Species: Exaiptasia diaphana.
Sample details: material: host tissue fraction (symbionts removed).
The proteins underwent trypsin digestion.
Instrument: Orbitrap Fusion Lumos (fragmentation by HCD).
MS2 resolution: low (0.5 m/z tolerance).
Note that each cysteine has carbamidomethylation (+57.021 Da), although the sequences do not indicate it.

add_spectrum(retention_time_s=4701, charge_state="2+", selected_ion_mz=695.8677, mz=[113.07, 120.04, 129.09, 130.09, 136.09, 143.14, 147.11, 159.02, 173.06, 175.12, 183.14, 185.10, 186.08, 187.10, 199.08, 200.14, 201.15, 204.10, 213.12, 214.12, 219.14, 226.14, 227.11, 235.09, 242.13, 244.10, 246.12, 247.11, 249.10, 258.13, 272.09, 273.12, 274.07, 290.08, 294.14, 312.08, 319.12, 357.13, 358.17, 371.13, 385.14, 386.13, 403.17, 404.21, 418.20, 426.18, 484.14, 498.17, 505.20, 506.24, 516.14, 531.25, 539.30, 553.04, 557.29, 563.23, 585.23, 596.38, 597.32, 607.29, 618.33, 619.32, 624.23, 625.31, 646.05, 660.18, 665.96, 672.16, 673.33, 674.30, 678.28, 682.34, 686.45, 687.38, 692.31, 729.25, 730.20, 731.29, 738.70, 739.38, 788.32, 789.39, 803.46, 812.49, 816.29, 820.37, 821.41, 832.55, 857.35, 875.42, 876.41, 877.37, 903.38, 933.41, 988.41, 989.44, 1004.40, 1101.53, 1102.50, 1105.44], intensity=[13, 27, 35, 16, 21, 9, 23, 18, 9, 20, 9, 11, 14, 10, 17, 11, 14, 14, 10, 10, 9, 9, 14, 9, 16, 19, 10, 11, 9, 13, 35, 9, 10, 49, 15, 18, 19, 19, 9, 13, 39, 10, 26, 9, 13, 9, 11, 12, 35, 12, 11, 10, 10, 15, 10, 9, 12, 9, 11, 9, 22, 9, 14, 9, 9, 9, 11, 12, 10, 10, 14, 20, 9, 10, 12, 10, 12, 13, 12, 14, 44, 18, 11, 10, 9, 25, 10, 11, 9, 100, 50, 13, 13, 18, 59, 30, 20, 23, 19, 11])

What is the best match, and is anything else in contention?
ECILSGLLSVDGK
Confidence: very high, 99%
Lower-ranked matches: none

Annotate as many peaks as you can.
y1-18 129.09; y1 147.11; y2-18 186.08; y2 204.10; b2-18 272.09; b2 290.08; y3 319.12; b3-18 385.14; b3-18 iso1 386.13; b3 403.17; b3 iso1 404.21; y4 418.20; b4-18 498.17; y5 505.20; y5 iso1 506.24; b4 516.14; b5-18 585.23; y6 618.33; y6 iso1 619.32; b6 660.18; y7 731.29; y8 788.32; y8 iso1 789.39; y9 875.42; y9 iso1 876.41; y10 988.41; y10 iso1 989.44; y11 1101.53; y11 iso1 1102.50